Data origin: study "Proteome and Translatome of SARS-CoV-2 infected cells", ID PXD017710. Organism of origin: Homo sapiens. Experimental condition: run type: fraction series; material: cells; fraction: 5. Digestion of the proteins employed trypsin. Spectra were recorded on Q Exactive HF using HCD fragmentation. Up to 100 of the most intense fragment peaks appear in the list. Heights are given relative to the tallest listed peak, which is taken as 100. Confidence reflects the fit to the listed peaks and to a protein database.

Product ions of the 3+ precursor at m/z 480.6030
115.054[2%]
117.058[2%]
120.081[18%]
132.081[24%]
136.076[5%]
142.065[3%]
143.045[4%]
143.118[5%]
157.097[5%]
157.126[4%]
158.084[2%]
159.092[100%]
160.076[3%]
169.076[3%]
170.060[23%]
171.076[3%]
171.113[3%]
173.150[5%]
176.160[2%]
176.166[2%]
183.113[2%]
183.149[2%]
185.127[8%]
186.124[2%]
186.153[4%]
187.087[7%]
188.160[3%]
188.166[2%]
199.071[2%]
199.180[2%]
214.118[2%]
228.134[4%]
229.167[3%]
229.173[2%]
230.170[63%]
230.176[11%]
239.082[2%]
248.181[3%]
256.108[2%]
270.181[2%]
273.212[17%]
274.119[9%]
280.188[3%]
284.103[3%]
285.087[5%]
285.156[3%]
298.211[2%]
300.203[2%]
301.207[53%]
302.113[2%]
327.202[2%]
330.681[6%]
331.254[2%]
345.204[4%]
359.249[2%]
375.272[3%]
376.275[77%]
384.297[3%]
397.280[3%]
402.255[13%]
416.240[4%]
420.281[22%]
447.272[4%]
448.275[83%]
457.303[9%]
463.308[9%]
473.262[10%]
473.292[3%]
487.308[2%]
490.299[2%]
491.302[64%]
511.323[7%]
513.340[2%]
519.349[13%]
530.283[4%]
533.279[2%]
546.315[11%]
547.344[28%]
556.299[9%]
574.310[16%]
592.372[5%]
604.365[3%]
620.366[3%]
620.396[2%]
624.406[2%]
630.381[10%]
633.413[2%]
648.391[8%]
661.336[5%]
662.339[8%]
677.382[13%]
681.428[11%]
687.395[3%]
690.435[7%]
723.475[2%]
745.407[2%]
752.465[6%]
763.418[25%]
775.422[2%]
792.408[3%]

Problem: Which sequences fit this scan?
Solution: (tmt)-AFVTDWDK(tmt) (confidence 99%)

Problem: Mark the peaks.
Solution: 120.08: immonium F | 159.09: immonium W | 230.17: tag ion | 273.21: a1 | 274.12: DW-CO internal | 301.21: b1 | 302.11: DW internal | 330.68: y3-NH3 2+ | 359.25: y1-NH3 | 376.28: y1 | 420.28: a2 | 448.28: b2 | 473.29: y2-H2O | 491.30: y2 | 519.35: a3 | 547.34: b3 | 620.40: a4 | 630.38: b4-H2O | 648.39: b4 | 677.38: y3 | 745.41: b5-H2O | 763.42: b5 | 792.41: y4